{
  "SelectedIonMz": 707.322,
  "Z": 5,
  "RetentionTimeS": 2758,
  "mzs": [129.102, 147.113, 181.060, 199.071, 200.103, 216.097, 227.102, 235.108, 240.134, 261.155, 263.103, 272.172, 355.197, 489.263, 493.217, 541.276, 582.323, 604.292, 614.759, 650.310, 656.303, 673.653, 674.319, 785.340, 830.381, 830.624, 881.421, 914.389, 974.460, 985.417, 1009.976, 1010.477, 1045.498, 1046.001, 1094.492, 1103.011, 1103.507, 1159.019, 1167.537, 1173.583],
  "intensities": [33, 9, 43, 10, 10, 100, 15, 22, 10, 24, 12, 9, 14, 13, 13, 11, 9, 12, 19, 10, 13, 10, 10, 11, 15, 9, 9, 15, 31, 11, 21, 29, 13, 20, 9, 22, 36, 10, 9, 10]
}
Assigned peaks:
* 147.113 = y1 +K
* 261.155 = y2 +N
* 489.263 = y4 +VE
* 604.292 = y5 +D
* 881.421 = y14++
* 974.460 = y16++ +GE
* 1009.976 = y17++ +A
* 673.653 = y17+++
* 1045.498 = y18++ +A
* 1103.011 = y19++ +D
* 216.097 = b2 +SQ
* 129.102 = y1-H2O
* 1094.492 = y19-NH3++
* 199.071 = b2-NH3
* 200.103 = int AAG
* 355.197 = int PEK
* 541.276 = int PEKW
* 656.303 = int PEKWD
* 785.340 = int PEKWDE
* 1010.477 = y17++ M+1
* 1046.001 = y18++ M+1
* 1103.507 = y19++ M+1
Putative IDs:
#1 SQPEKWDEEAQDAAGEEEKEQEKEKDVENK [90%]
Modified residues: none | Chemical formula: C146H226N40O62 | Intensity explained: 65% | Source protein: Cancer/testis antigen family 47 member B1 (CT47B1, P0C2W7) | Location: 263-292

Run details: The sample originates from Homo sapiens. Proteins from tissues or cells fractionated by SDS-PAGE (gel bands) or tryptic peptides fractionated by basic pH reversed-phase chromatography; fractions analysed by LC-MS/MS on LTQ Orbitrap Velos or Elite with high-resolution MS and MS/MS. Experimental condition: clinical group: histologically normal; time: adult; material: testis; extract: basic reversed-phase peptide fractionation; method: basic reversed-phase fractionation, LTQ Orbitrap Elite; fraction: 08. Protease: trypsin. Frag. method: HCD.